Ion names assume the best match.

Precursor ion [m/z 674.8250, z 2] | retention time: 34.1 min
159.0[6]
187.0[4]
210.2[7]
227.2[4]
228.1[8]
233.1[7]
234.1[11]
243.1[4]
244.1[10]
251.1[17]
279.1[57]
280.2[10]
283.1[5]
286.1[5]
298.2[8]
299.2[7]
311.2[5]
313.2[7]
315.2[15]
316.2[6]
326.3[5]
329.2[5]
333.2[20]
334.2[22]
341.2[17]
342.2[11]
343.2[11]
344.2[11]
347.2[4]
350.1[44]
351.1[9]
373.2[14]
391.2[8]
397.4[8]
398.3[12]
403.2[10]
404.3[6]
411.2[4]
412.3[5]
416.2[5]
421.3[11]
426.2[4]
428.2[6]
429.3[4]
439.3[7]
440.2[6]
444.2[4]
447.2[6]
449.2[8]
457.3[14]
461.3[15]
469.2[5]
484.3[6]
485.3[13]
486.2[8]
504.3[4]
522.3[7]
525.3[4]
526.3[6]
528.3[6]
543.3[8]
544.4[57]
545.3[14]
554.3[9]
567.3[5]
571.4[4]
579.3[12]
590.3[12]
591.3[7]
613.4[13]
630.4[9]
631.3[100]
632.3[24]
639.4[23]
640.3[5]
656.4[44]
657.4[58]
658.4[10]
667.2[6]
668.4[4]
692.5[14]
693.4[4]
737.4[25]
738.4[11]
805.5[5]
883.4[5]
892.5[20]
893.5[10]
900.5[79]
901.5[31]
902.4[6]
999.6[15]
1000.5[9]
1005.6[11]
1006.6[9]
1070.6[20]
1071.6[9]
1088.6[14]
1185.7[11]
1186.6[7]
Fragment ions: 234.1 is y2 +SK; 347.2 is y3 +L; 461.3 is y4 +N; 590.3 is y5 +E; 737.4 is y6 +F; 900.5 is y7 +Y; 999.6 is y8 +V; 1070.6 is y9 +A; 1185.7 is y10 +D; 279.1 is b2 +YD; 350.1 is b3 +A; 449.2 is b4 +V; 329.2 is y3-H2O; 444.2 is y4-NH3; 883.4 is y7-NH3; 251.1 is a2; 421.3 is a4; 351.1 is b3 13C; 738.4 is y6 13C; 901.5 is y7 13C; 1000.5 is y8 13C; 1071.6 is y9 13C; 1186.6 is y10 13C
Proposed peptide: YDAVYFENLSK 99%
Modified residues: none
Elemental formula: C63H89N13O20
Monoisotopic mass: 1347.6347 Da
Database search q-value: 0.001
Measured neutral mass: 1347.635 Da
Order taken from the database: S10-K11

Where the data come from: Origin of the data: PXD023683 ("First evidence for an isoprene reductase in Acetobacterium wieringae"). Sample conditions: organism: enrichment culture (Acetobacterium wieringae and Comamonas sp.); material: cells; medium: H2/bicarbonate minimal medium; treatment: no isoprene; time: 10 days. Digest: trypsin. These are HCD spectra acquired on Orbitrap Fusion Lumos. Low-resolution MS/MS; allow 0.5 m/z on fragment masses.